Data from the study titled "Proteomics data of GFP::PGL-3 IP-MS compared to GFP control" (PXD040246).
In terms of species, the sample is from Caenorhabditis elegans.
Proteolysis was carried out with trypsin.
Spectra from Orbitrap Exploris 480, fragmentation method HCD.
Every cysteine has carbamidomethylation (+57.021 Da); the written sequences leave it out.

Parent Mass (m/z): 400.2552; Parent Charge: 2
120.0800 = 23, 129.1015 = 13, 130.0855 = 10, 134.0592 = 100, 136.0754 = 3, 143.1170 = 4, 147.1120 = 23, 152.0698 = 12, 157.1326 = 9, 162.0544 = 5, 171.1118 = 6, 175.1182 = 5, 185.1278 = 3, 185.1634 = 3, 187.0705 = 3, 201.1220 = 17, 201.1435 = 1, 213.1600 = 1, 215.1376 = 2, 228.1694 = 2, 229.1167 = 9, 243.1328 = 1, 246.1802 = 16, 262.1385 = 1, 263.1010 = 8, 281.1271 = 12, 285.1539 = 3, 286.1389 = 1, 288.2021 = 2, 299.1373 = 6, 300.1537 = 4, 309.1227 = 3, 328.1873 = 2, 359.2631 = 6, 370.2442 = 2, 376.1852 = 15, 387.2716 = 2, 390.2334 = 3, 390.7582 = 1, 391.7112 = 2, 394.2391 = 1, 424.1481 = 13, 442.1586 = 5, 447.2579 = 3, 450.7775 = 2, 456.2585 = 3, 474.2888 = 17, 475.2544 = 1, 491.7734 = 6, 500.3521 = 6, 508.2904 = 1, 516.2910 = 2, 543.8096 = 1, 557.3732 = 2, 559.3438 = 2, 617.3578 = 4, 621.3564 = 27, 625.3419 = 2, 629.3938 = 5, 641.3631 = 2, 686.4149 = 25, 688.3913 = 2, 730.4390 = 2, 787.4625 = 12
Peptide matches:
1) IGEIVLR, probability 90%
PTMs: none
Chemical formula: C36H66N10O10
Monoisotopic mass: 798.4963 Da
Matched intensity: 12%
Cleavages seen: 6 of 6
Precursor neutral mass: 798.496 Da
Peaks accounted for:
mz,ion
686.4149,y6
171.1118,b2
500.3521,y4
629.3938,y5
175.1182,y1
143.1170,a2
300.1537,b3
387.2716,y3
370.2442,y3-NH3
288.2021,y2